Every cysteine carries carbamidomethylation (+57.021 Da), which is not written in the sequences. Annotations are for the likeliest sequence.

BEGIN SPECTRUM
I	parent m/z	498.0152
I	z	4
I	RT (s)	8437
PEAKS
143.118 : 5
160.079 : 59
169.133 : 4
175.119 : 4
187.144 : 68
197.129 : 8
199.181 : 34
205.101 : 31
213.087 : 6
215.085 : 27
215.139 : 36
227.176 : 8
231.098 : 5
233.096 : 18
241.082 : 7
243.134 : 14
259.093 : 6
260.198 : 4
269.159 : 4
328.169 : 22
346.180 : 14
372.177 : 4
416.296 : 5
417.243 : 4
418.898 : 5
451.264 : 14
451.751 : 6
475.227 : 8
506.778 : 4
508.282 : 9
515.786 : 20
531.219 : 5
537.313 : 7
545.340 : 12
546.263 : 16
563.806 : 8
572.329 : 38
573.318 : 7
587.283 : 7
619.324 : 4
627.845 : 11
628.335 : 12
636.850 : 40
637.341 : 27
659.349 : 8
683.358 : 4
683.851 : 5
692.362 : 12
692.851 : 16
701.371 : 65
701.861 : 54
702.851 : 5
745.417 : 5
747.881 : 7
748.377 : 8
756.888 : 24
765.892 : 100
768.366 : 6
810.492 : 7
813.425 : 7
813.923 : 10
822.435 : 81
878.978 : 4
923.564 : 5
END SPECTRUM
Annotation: [(260.198, "y2"), (416.296, "y3"), (545.340, "y4"), (745.417, "y6"), (451.264, "y7^2"), (515.786, "y8^2"), (572.329, "y9^2"), (636.850, "y10^2"), (701.371, "y11^2"), (765.892, "y12^2"), (822.435, "y13^2"), (878.978, "y14^2"), (233.096, "b2"), (346.180, "b3"), (506.778, "y8-18^2"), (627.845, "y10-18^2"), (628.335, "y10-17^2"), (692.362, "y11-18^2"), (692.851, "y11-17^2"), (756.888, "y12-18^2"), (813.425, "y13-18^2"), (813.923, "y13-17^2"), (215.085, "b2-18"), (328.169, "b3-18"), (205.101, "a2"), (187.144, "int TL-28"), (197.129, "int TL-18"), (199.181, "int LL-28"), (215.139, "int TL"), (227.176, "int LL"), (231.098, "int EE-28"), (241.082, "int EE-18"), (243.134, "int LE"), (259.093, "int EE"), (372.177, "int LEE")]
Call: MTLLEEELERAEERLK 0.99
Modified residues: none
Calculated monoisotopic mass: 1988.0248 Da
Precursor mass error: +3.4 ppm
Share of listed intensity explained: 72%
Bond coverage: 12 of 15
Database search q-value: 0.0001
Order not shown by the fragments: M1-T2, A11-E12, L15-K16

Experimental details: The study's record names Caenorhabditis elegans and Homo sapiens. The protein sample was treated with trypsin for digestion. Recorded with HCD fragmentation (instrument: Q Exactive HF).